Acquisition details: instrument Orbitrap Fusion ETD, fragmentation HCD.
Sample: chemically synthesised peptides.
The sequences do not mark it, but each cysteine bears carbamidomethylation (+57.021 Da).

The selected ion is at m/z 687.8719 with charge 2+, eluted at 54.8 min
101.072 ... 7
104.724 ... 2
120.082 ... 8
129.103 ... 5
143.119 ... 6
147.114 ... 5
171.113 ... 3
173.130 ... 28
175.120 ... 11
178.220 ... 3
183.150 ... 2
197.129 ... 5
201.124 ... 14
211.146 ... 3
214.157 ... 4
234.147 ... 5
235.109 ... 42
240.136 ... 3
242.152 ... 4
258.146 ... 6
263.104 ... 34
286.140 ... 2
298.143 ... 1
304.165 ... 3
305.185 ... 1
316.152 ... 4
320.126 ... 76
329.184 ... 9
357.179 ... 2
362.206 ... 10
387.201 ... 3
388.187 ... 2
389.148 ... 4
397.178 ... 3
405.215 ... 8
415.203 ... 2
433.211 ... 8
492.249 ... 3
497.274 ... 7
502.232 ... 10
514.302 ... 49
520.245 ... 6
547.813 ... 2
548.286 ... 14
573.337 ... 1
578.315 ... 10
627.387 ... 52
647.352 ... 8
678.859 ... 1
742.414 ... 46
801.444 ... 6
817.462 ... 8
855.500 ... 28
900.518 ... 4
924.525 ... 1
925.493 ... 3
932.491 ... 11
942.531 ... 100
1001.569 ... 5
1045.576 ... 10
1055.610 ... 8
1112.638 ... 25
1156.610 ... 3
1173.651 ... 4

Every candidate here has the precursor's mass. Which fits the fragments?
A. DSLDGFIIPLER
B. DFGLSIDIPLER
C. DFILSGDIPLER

(B)
Matched ions (b and y): 5 for A, 13 for B and 7 for C.

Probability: 0.99
Interpreted peaks:
- 175.120: y1 +R
- 304.165: y2 +E
- 514.302: y4 +PL
- 627.387: y5 +I
- 742.414: y6 +D
- 855.500: y7 +I
- 942.531: y8 +S
- 1055.610: y9 +L
- 1112.638: y10 +G
- 263.104: b2 +DF
- 320.126: b3 +G
- 433.211: b4 +L
- 520.245: b5 +S
- 497.274: y4-NH3
- 924.525: y8-H2O
- 547.813: y10-H2O 2+
- 415.203: b4-H2O
- 502.232: b5-H2O
- 235.109: a2
- 405.215: a4
- 492.249: a5
- 678.859: prec-H2O 2+
- 143.119: int(GL-CO)
- 171.113: int(GL)
- 173.130: int(LS-CO)
- 183.150: int(IP-CO)
- 201.124: int(LS)
- 211.146: int(IP)
- 240.136: int(GLS-H2O)
- 258.146: int(GLS)
- 298.143: int(SID-H2O)
- 316.152: int(SID)
- 120.082: imm. F